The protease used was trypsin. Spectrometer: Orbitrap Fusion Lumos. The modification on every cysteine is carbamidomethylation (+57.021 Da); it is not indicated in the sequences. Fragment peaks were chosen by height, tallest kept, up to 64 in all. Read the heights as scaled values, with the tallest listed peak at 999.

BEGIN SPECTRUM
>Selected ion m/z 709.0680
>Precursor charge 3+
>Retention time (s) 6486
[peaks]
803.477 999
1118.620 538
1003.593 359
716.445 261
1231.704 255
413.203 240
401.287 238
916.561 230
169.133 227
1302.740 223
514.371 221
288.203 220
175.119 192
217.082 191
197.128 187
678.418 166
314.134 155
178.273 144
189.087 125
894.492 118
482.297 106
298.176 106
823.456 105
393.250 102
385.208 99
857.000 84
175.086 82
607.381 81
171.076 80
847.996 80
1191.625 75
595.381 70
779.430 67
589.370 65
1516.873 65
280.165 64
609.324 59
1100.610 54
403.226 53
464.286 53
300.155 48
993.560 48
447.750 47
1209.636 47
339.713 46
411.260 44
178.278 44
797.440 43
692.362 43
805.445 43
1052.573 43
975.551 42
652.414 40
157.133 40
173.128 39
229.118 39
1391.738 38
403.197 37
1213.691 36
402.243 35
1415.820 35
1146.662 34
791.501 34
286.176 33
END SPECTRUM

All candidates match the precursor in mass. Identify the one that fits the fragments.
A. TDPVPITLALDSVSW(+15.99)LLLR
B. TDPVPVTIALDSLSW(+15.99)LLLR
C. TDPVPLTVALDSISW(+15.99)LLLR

Answer: B
Matched b and y ion counts: 11 for A, 22 for B and 19 for C.

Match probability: 0.90
Matched peaks:
169.133	internal PV-CO
175.119	y1
189.087	a2
197.128	internal PV
217.082	b2
229.118	internal LD
280.165	internal PVT-H2O
286.176	internal TIA
288.203	y2
298.176	internal PVT
300.155	internal ALD
314.134	b3
385.208	a4
393.250	internal PVPV
401.287	y3
402.243	y6++
403.197	internal LSW(+15.99)
411.260	internal PVTI
413.203	b4
482.297	internal PVTIA
514.371	y4
595.381	internal PVTIAL
607.381	internal PVPVTI
609.324	b6
692.362	b7-H2O
716.445	y5
803.477	y6
805.445	b8-H2O
823.456	b8
847.996	y15-H2O++
857.000	y15++
894.492	b9
916.561	y7
1003.593	y8
1100.610	y9-H2O
1118.620	y9
1191.625	b12-H2O
1209.636	b12
1213.691	y10-H2O
1231.704	y10
1302.740	y11
1391.738	b14-H2O
1415.820	y12
1516.873	y13